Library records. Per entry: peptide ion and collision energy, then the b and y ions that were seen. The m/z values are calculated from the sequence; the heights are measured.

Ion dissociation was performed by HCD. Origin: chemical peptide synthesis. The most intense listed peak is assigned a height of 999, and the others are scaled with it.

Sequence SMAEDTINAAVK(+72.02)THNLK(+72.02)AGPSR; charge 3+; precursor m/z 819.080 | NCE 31
175.119[78] y1
219.080[999] b2
262.151[17] y2
290.117[417] b3
359.204[36] y3
416.225[187] y4
419.159[57] b4
487.262[227] y5
526.286[35] y9^2+
534.186[78] b5
576.810[64] y10^2+
635.234[23] b6
676.868[301] y11^2+
687.378[257] y6
726.402[219] y12^2+
748.318[28] b7
761.920[197] y13^2+
797.439[288] y14^2+
800.462[100] y7
854.460[695] y15^2+
911.003[284] y16^2+
914.505[145] y8
933.398[24] b9
961.526[265] y17^2+
984.988[23] b17^2+
1019.040[315] y18^2+
1051.564[264] y9
1083.561[130] y19^2+
1119.080[398] y20^2+
1152.612[204] y10
1184.600[18] y21^2+
1352.728[297] y11
1404.667[32] b13
1451.797[70] y12
1522.834[48] y13
1593.871[24] y14
1707.914[11] y15
1820.998[13] y16

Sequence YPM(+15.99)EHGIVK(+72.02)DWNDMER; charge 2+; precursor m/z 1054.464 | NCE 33
175.119[498] y1
261.123[113] b2
304.162[145] y2
435.202[557] y3
537.201[117] b4
550.229[93] y4
664.272[119] y5
674.260[97] b5
731.282[104] b6
786.367[402] y12^2+
844.366[116] b7
850.351[999] y6
965.378[393] y7
972.933[157] y15^2+
1165.494[629] y8
1264.563[643] y9
1377.647[215] y10
1434.668[934] y11
1571.727[239] y12
1700.770[184] y13

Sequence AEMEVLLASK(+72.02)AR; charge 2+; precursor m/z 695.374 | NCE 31
175.119[247] y1
201.087[614] b2
246.156[150] y2
332.127[208] b3
446.272[187] y3
461.170[292] b4
465.293[35] y8^2+
533.304[524] y4
560.238[141] b5
604.341[894] y5
673.323[86] b6
717.425[899] y6
786.407[19] b7
830.509[999] y7
929.578[479] y8
1058.620[172] y9
1189.661[141] y10
1215.629[2] b11

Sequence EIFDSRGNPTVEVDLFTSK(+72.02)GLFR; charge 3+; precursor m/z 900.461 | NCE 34
175.119[381] y1
243.134[190] b2
322.187[239] y2
435.271[116] y3
460.217[71] b8^2+
492.293[445] y4
505.229[26] b4
559.267[27] b10^2+
673.323[49] b12^2+
692.409[221] y5
748.362[35] b6
779.441[500] y6
805.384[29] b7
880.489[999] y7
919.427[558] b8
1027.557[946] y8
1098.076[32] y19^2+
1117.527[150] b10
1140.641[392] y9
1189.597[34] b21^2+
1216.596[240] b11
1229.124[61] y21^2+
1255.668[663] y10
1345.638[266] b12
1354.737[181] y11
1444.707[57] b13
1483.779[206] y12
1559.734[176] b14
1582.848[46] y13
1672.818[57] b15

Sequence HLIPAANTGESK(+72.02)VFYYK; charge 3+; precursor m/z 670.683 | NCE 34
147.113[591] y1
231.147[73] b4^2+
251.150[809] b2
302.184[38] b6^2+
310.176[703] y2
359.206[40] b7^2+
364.234[999] b3
409.730[65] b8^2+
460.250[44] y6^2+
473.239[568] y3
503.766[69] y7^2+
532.324[543] b5
603.361[645] b6
620.308[800] y4
646.336[43] b12^2+
717.404[370] b7
719.376[476] y5
818.452[113] b8
875.473[72] b9
919.492[197] y6
1004.516[186] b10
1006.524[566] y7
1091.548[180] b11
1135.567[196] y8
1192.589[370] y9
1291.664[70] b12
1293.636[108] y10

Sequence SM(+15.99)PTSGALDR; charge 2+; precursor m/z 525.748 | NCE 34
175.119[132] y1
235.075[187] b2
290.146[9] y2
403.230[12] y3
408.714[143] y8^2+
474.267[10] y4
482.232[6] y9^2+
531.289[56] y5
618.321[189] y6
719.368[126] y7
816.421[999] y8

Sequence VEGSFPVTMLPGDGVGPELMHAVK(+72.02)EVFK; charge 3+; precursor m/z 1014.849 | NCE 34
147.113[157] y1
197.128[442] y3^2+
229.118[604] b2
286.140[171] b3
294.181[469] y2
373.172[207] b4
393.250[194] y3
522.292[152] y4
722.408[637] y5
856.956[169] y15^2+
892.514[584] y7
914.469[153] y16^2+
991.506[999] y18^2+
1029.573[378] y8
1160.613[192] y9
1335.687[181] y24^2+
1499.793[538] y12
1556.814[461] y13
1712.904[227] y15
1982.005[225] y18

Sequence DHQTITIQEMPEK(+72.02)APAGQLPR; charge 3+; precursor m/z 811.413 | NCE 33
175.119[174] y1
253.093[62] b2
272.172[165] y2
369.716[180] y7^2+
381.152[111] b3
385.256[39] y3
482.199[95] b4
570.336[80] y5
595.283[148] b5
618.341[97] y11^2+
641.373[107] y6
696.331[159] b6
738.426[999] y7
809.463[302] y8
937.474[119] b8
1009.579[157] y9
1066.516[414] b9
1138.621[54] y10
1197.557[128] b10
1235.674[541] y11

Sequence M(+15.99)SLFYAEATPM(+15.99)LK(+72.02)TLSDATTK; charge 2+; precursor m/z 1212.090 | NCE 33
147.113[69] y1
235.075[661] b2
248.160[42] y2
348.159[999] b3
349.208[101] y3
420.245[118] y4
495.227[183] b4
535.272[85] y5
622.304[255] y6
658.291[59] b5
697.366[49] y12^2+
729.328[39] b6
735.388[205] y7
794.375[27] b13^2+
836.436[343] y8
858.370[51] b7
1036.552[154] y9
1149.636[105] y10
1393.724[460] y12
1494.772[136] y13
1565.809[120] y14
1694.852[75] y15
1765.889[58] y16
1928.952[38] y17

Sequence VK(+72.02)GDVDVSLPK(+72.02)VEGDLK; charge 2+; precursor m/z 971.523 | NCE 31
147.113[163] y1
260.197[175] y2
300.192[805] b2
357.213[244] b3
375.224[42] y3
432.245[178] y4
472.240[491] b4
479.266[10] y8^2+
561.288[232] y5
571.309[40] b5
660.356[168] y6
686.336[301] b6
872.436[52] b8
957.525[999] y8
985.520[9] b9
1070.609[252] y9
1082.573[25] b10
1157.641[429] y10
1256.710[292] y11
1371.737[203] y12
1470.805[97] y13
1642.853[219] y15
1682.848[17] b15

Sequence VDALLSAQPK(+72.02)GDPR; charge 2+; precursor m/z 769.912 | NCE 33
175.119[50] y1
215.103[139] b2
272.172[999] y2
286.140[416] b3
399.224[121] b4
444.220[17] y4
512.308[25] b5
570.804[3] y10^2+
599.340[7] b6
644.336[6] y5
670.377[9] b7
741.389[357] y6
798.436[8] b8
869.448[125] y7
940.485[170] y8
1027.517[502] y9
1140.601[244] y10
1253.685[19] y11
1324.722[12] y12
1439.749[5] y13

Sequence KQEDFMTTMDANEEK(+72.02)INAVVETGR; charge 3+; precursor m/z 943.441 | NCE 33
175.119[161] y1
232.140[120] y2
333.188[240] y3
386.203[52] b3
462.231[258] y4
501.230[71] b4
561.299[424] y5
648.299[43] b5
660.367[301] y6
731.405[256] y7
771.316[53] b13^2+
779.339[104] b6
845.448[999] y8
880.387[67] b7
958.532[485] y9
981.435[69] b8
1112.475[72] b9
1158.648[266] y10
1227.502[99] b10
1287.690[202] y11
1298.539[55] b11
1416.733[69] y12
1541.625[54] b13